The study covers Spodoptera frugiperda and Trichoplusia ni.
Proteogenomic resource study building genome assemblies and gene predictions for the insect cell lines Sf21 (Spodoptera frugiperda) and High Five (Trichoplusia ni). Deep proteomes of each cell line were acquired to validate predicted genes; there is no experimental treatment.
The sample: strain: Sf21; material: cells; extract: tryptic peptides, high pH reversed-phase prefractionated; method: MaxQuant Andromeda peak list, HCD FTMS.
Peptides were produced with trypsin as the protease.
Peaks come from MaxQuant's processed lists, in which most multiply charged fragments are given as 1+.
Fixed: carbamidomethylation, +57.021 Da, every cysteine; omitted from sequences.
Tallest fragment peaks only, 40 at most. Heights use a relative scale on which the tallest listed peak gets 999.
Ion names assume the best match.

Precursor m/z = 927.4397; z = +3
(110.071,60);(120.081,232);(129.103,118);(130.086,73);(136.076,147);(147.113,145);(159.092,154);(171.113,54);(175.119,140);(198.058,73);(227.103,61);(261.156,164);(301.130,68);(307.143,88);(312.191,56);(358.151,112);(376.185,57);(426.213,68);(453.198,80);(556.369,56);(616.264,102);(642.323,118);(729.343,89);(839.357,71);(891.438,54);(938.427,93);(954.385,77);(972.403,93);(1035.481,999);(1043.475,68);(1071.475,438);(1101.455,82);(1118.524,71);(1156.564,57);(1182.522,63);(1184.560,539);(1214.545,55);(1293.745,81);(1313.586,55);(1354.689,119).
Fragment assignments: 1035.481 (y8) | 1184.560 (b11) | 1071.475 (b10) | 120.081 (immonium F) | 136.076 (immonium Y) | 147.113 (y1) | 129.103 (y1-H2O) | 642.323 (b12^2) | 616.264 (PPEEY internal) | 938.427 (y7) | 972.403 (b9) | 729.343 (PPEEYL internal) | 307.143 (y2) | 453.198 (PPEE internal) | 954.385 (b9-H2O) | 130.086 (y1-NH3) | 1118.524 (y9-CH4SO) | 839.357 (b8-H2O) | 1043.475 (a10) | 1182.522 (y9) | 227.103 (PE internal) | 110.071 (immonium H) | 1156.564 (a11) | 171.113 (LG internal)
Proposed sequence: SELGGHFEDVIVALMM[+15.9949]PPEEYLCK (0.80); else SELGGHFEDVIVALM[+15.9949]MPPEEYLCK (0.10)